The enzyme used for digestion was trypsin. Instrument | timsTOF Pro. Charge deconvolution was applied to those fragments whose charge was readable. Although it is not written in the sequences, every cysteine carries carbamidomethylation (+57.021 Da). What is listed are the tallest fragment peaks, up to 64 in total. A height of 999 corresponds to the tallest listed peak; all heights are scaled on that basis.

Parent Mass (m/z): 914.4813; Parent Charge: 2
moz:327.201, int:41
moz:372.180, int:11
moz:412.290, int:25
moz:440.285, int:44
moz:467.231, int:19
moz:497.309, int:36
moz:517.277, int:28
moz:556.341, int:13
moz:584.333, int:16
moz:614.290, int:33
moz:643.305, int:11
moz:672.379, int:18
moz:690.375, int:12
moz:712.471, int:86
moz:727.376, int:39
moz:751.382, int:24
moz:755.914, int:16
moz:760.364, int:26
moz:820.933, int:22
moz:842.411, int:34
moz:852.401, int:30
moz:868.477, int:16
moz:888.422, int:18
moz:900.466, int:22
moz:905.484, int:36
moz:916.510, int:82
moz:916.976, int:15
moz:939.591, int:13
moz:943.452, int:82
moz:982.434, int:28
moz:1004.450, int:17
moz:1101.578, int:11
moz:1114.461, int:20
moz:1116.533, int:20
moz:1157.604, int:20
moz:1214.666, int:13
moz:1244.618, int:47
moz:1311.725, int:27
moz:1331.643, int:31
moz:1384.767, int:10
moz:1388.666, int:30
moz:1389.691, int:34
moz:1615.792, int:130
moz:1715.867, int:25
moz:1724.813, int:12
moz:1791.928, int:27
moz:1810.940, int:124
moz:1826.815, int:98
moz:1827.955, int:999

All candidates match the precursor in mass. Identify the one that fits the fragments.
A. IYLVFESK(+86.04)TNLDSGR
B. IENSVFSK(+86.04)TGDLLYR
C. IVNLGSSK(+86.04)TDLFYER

Choose C, IVNLGSSK(+86.04)TDLFYER. The b and y ion matches total 0 for A, 1 for B and 17 for C.

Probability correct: 90%
What each peak is:
- 327.201: b(3)
- 412.290: a(4)
- 440.285: b(4)
- 467.231: y(3)
- 497.309: b(5)
- 556.341: a(6)
- 584.333: b(6)
- 614.290: y(4)
- 727.376: y(5)
- 751.382: y(12) 2+
- 842.411: y(6)
- 868.477: b(8)-NH3
- 905.484: p-H2O 2+
- 943.452: y(7)
- 1101.578: b(10)
- 1157.604: y(8)
- 1214.666: b(11)
- 1244.618: y(9)
- 1331.643: y(10)
- 1388.666: y(11)
- 1615.792: y(13)
- 1827.955: p